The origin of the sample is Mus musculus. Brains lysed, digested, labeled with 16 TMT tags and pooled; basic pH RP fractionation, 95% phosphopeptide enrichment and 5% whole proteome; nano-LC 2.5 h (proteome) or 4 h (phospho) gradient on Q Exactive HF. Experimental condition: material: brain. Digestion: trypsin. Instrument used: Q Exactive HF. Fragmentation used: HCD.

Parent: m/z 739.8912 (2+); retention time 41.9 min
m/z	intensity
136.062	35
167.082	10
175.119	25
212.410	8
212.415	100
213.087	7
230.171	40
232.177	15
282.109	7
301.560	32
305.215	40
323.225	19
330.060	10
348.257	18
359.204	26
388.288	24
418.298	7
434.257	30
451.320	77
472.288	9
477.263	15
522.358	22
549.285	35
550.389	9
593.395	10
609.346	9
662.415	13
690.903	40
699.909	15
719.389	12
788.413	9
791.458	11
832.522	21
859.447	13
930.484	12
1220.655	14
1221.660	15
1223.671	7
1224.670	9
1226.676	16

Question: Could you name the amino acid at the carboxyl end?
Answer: Lysine (K)

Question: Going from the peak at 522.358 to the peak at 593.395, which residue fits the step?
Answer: The peaks are 71.037 apart, matching alanine (A) with residue mass 71.037.

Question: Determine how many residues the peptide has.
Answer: 8 residues.

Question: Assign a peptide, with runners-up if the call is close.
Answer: {"(tmtpro)-EDGIS(ph)AAK(tmtpro)": "almost certain"}

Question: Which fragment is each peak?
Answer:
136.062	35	?
167.082	10	?
175.119	25	?
212.410	8	?
212.415	100	?
213.087	7	?
230.171	40	?
232.177	15	?
282.109	7	?
301.560	32	?
305.215	40	intact tag
323.225	19	?
330.060	10	?
348.257	18	?
359.204	26	?
388.288	24	?
418.298	7	?
434.257	30	b1
451.320	77	y1
472.288	9	?
477.263	15	?
522.358	22	y2
549.285	35	b2
550.389	9	?
593.395	10	y3
609.346	9	?
662.415	13	y4-H3PO4
690.903	40	prec-H3PO4²⁺
699.909	15	?
719.389	12	b4
788.413	9	b5-H3PO4
791.458	11	?
832.522	21	y6-H3PO4
859.447	13	b6-H3PO4
930.484	12	?
1220.655	14	?
1221.660	15	?
1223.671	7	?
1224.670	9	?
1226.676	16	?

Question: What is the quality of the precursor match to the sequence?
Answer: Calculated m/z: 739.8910; error: +0.3 ppm.

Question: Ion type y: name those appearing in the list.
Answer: y1, y2 and y3.

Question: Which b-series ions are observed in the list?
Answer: b1, b2 and b4.